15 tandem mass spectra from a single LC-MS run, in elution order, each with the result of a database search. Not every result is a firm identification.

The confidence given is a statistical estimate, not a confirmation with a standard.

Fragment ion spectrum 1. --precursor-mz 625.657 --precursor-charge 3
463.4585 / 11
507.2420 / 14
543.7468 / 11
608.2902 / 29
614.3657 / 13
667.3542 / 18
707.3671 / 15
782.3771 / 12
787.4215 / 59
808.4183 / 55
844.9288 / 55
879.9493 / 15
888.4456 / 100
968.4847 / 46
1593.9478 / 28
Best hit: VSDIRPGQDVTVTTDSGK (90%)
Peaks accounted for: 507.2420 y5 | 608.2902 y6 | 707.3671 y7 | 787.4215 y15++ | 808.4183 y8 | 844.9288 y16++ | 888.4456 y17++ | 968.4847 b9

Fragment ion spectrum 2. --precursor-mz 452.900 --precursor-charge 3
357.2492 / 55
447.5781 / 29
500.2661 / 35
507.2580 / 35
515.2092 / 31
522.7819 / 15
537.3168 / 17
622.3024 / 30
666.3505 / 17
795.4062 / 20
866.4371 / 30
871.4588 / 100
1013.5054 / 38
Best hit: ITEFAEEKFSR (99%)
Peaks accounted for: 507.2580 y8++ | 537.3168 y4 | 622.3024 y10++ | 666.3505 y5 | 795.4062 y6 | 866.4371 y7 | 1013.5054 y8

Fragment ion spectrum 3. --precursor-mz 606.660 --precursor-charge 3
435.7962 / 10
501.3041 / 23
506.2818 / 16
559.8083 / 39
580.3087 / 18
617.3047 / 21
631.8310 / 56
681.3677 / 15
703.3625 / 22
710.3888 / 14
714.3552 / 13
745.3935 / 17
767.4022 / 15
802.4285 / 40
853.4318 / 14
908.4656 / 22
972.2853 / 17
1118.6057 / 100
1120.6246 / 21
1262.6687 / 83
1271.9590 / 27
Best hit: LTANGVGSPIYKFEGHK (90%)
Peaks accounted for: 559.8083 y9++ | 617.3047 y5 | 631.8310 y11++ | 681.3677 y12++ | 745.3935 y6 | 802.4285 y15++ | 908.4656 y7 | 1118.6057 y9 | 1262.6687 y11

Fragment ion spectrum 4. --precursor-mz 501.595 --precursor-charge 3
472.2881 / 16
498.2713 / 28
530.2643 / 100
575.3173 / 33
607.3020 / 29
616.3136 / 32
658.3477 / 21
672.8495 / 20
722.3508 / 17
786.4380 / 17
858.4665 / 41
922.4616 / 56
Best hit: GTITAHSLM(+15.99)SLEAR (90%)
Peaks accounted for: 530.2643 y9++ | 575.3173 y5 | 607.3020 y11-H2O++ | 616.3136 y11++ | 658.3477 y6-CH4SO | 672.8495 y12++ | 722.3508 y6 | 858.4665 y8-CH4SO | 922.4616 y8

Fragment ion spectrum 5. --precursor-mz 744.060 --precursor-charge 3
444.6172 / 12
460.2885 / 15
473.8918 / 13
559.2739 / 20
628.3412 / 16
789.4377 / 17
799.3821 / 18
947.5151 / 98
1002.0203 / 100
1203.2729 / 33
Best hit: NLDAEKQKNEISASELALEK (60%)
Peaks accounted for: 789.4377 y7 | 799.3821 b7 | 947.5151 y9 | 1002.0203 y18++

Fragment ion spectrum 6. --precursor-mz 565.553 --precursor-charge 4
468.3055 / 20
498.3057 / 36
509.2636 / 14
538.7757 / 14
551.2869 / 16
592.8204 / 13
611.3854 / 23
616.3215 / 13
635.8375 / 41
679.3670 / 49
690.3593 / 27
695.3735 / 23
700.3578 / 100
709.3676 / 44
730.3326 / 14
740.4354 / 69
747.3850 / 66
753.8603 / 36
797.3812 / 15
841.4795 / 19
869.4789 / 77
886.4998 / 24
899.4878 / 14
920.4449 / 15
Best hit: LRVELEEKGESFYNPHIAK (90%)
Peaks accounted for: 498.3057 b4 | 538.7757 y9++ | 611.3854 b5 | 635.8375 b11++ | 700.3578 b12-H2O++ | 709.3676 b12++ | 740.4354 b6 | 841.4795 a7 | 869.4789 b7

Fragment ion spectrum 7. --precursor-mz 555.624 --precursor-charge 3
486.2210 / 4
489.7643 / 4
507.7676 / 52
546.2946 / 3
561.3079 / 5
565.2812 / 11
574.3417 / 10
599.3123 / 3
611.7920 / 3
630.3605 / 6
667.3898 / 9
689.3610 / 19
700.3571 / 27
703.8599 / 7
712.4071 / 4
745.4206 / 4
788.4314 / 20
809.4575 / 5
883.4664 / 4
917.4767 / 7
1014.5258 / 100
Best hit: YSSVTLPEVDGDVKR (90%)
Peaks accounted for: 507.7676 y9++ | 574.3417 y5 | 689.3610 y6 | 788.4314 y7 | 917.4767 y8 | 1014.5258 y9

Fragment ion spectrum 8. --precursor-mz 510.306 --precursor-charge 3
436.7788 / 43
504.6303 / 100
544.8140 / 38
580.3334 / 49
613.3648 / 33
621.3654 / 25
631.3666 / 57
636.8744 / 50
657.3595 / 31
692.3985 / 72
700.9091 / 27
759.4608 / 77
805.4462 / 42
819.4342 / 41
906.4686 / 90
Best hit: KQLASELKEELLK (99%)
Peaks accounted for: 436.7788 y7++ | 504.6303 precursor-NH3+++ | 544.8140 y9++ | 580.3334 y10++ | 631.3666 y5 | 636.8744 y11++ | 657.3595 b6 | 692.3985 y12-NH3++ | 700.9091 y12++ | 759.4608 y6

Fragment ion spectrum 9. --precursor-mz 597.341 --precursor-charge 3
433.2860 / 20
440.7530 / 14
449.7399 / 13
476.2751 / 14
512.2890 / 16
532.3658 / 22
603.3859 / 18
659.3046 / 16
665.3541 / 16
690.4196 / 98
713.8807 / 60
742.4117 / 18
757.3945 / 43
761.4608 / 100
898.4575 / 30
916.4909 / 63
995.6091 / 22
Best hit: AGDGKVTLSSLASAVSAKK (90%)
Peaks accounted for: 433.2860 y4 | 449.7399 b10-H2O++ | 603.3859 y6 | 690.4196 y7 | 713.8807 b16-H2O++ | 742.4117 b8 | 761.4608 y8 | 898.4575 b10-H2O | 916.4909 b10

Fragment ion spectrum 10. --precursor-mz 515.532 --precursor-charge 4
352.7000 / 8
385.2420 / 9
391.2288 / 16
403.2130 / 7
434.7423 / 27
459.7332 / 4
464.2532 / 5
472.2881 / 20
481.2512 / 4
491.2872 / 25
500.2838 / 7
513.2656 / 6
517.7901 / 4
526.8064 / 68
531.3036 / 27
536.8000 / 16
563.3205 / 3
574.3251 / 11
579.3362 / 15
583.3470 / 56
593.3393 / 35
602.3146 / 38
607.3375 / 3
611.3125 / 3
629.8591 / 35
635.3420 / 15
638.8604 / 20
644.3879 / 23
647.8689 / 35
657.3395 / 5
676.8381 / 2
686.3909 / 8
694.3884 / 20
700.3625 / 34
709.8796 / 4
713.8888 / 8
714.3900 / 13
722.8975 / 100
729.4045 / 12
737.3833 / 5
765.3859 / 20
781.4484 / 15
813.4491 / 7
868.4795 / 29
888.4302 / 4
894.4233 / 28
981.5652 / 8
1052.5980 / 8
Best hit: KLSDSAYEIALSHIKNNR (99%)
Peaks accounted for: 391.2288 y6++ | 403.2130 y3 | 434.7423 y7++ | 491.2872 y8++ | 513.2656 b5-H2O | 526.8064 y9++ | 531.3036 y4 | 574.3251 a6 | 583.3470 y10++ | 602.3146 b6 | 638.8604 y11-H2O++ | 644.3879 y5 | 647.8689 y11++ | 729.4045 y12++ | 737.3833 a7 | 765.3859 b7 | 781.4484 y6 | 868.4795 y7 | 894.4233 b8 | 981.5652 y8 | 1052.5980 y9
Probable co-eluting peptide: TIKEYPIAEDLPR, 3+, precursor 515.62. Ions: 500.2838 y4 | 635.3420 b5 | 700.3625 y6 | 813.4491 y7

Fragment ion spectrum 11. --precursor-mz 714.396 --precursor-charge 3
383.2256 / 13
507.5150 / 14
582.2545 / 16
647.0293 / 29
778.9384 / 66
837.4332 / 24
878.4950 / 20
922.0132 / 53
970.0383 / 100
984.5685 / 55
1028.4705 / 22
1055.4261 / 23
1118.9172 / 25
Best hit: TTPSVVAMNQKGELLVGTPAK (60%)
Peaks accounted for: 383.2256 int PSVV | 647.0293 y19+++ | 778.9384 y15++ | 970.0383 y19++ | 984.5685 y10

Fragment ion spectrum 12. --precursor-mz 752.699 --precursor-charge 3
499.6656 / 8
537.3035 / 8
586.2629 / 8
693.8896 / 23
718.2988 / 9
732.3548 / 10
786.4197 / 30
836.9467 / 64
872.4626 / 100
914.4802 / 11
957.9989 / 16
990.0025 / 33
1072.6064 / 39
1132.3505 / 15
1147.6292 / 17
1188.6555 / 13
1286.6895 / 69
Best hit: DYSM(+15.99)ATADVVDAEVRELVEK (90%)
Peaks accounted for: 786.4197 y14++ | 836.9467 y15++ | 872.4626 y16++ | 1072.6064 y9 | 1286.6895 y11

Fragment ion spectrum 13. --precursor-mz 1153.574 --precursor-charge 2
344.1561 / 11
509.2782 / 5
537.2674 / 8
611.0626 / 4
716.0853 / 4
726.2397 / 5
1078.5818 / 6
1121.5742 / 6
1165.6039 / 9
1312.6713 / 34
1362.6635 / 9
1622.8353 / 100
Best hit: (-17.03)-QTGAPVM(+15.99)PNVFSGFNGVTASVAR (60%)
Peaks accounted for: 509.2782 a6 | 537.2674 b6 | 1121.5742 precursor-CH4SO++ | 1165.6039 y12 | 1312.6713 y13 | 1622.8353 y16

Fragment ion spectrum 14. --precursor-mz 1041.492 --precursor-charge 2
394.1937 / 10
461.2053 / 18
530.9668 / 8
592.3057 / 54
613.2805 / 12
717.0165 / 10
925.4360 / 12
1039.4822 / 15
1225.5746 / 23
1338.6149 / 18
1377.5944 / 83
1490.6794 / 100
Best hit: MLYQASHGWSSEIPTFDL (60%)
Peaks accounted for: 394.1937 y3 | 461.2053 int PTFD | 592.3057 y5 | 1377.5944 b12 | 1490.6794 b13

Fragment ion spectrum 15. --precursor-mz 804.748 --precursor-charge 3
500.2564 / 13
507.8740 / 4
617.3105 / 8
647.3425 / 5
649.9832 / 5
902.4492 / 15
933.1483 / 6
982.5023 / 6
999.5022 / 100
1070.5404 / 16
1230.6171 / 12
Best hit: TLFGIDIEPADGLAPVWNNDVR (60%)
Peaks accounted for: 500.2564 y8++ | 647.3425 b6 | 902.4492 y7 | 999.5022 y8 | 1070.5404 y9

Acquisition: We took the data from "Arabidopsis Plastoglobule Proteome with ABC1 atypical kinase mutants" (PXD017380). Biological source: Arabidopsis thaliana. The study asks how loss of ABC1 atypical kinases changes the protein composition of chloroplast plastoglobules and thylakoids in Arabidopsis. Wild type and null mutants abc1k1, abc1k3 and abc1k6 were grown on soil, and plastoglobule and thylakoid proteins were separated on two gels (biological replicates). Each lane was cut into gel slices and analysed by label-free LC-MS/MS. Thylakoids pelleted from leaf homogenate; plastoglobules released by sonication and floated on sucrose, lyophilized; SDS-PAGE, lanes cut into 7 or 9 slices, in-gel trypsin digestion; label-free nano-LC-MS/MS on Q Exactive. Protein digestion was performed with trypsin. MS instrument: Q Exactive.